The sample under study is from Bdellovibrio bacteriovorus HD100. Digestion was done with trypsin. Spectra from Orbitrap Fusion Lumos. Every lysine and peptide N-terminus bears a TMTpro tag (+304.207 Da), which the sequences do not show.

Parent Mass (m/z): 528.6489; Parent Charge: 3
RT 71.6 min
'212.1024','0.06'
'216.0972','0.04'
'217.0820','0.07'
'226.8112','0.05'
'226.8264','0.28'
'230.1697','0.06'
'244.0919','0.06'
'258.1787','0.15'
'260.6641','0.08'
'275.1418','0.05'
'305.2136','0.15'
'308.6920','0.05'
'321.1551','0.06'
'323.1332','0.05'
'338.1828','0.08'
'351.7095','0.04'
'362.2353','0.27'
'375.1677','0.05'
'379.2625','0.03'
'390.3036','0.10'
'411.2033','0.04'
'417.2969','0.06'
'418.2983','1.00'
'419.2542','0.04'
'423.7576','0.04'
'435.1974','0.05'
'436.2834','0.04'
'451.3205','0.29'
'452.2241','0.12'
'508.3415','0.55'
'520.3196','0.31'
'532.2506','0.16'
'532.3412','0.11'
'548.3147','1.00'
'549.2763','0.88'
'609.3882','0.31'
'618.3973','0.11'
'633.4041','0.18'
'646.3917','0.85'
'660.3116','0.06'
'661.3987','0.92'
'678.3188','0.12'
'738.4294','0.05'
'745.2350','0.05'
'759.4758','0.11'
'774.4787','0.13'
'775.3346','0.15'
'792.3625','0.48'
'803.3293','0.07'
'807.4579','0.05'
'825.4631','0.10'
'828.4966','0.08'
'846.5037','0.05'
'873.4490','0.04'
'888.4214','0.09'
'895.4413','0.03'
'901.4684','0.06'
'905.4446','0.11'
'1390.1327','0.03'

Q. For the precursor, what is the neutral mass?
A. 1582.925 Da = 3 × (m/z − 1.00728).

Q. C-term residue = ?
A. K (lysine).

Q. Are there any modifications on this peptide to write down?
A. No, none to report.

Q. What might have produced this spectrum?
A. IPMISETGK
Certainty: 99%

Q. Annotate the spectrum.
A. b1 = 418.2983, b3 = 646.3917, y2 = 508.3415, y3 = 609.3882, y1 = 451.3205, cleaved tag = 305.2136, a3 = 618.3973, b4 = 759.4758, y5 = 825.4631, a1 = 390.3036, b5-H2O = 828.4966, b5 = 846.5037, y5-H2O = 807.4579, y4 = 738.4294

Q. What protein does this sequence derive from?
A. Maltose/maltodextrin transport permease homologue (malF, Q6MNM0), residues 271 to 279.

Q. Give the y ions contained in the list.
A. y1, y2, y3, y4 and y5.

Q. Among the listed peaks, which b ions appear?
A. b1, b3, b4 and b5.

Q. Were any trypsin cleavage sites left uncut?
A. Count: 0.